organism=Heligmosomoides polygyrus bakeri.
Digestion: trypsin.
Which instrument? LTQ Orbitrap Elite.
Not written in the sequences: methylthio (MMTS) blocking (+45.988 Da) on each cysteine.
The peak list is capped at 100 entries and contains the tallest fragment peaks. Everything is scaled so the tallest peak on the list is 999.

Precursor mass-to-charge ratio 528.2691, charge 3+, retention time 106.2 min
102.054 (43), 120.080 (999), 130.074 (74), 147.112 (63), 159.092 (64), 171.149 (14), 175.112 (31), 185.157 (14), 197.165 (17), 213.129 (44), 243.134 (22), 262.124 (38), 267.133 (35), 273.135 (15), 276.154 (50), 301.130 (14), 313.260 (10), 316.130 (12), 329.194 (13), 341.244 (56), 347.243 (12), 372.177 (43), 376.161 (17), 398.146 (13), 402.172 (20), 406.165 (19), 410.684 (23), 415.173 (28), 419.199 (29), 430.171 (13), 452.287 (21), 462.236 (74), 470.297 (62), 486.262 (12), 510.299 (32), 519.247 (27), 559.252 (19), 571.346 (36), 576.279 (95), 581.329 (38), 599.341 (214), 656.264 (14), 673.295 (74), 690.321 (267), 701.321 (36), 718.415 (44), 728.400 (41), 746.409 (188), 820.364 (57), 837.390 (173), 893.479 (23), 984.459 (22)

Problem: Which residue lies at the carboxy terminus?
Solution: That is lysine (K).

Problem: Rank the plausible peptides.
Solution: KVIEEFFNNWEK
Certainty: high

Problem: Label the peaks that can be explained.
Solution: y1 +K at 147.112, y2 +E at 276.154, y3 +W at 462.236, y4 +N at 576.279, y5 +N at 690.321, y6 +F at 837.390, y6²⁺ at 419.199, y7 +F at 984.459, b4 at 470.297, b5 +E at 599.341, b6 +F at 746.409, b7 +F at 893.479, y4-NH3 at 559.252, y5-NH3 at 673.295, y6-NH3 at 820.364, y6-NH3²⁺ at 410.684, b4-H2O at 452.287, b5-H2O at 581.329, b6-H2O at 728.400, a3 at 313.260, a5 at 571.346, a6 at 718.415, internal-IE at 243.134, internal-NW-CO at 273.135, internal-NW at 301.130, internal-WE at 316.130, internal-IEE at 372.177, internal-FNN at 376.161, internal-NNW at 415.173, internal-NWE at 430.171, internal-IEEF at 519.247, imm. E at 102.054, imm. F at 120.080, imm. W at 159.092

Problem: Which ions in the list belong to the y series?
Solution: y1, y2, y3, y4, y5, y6 and y7.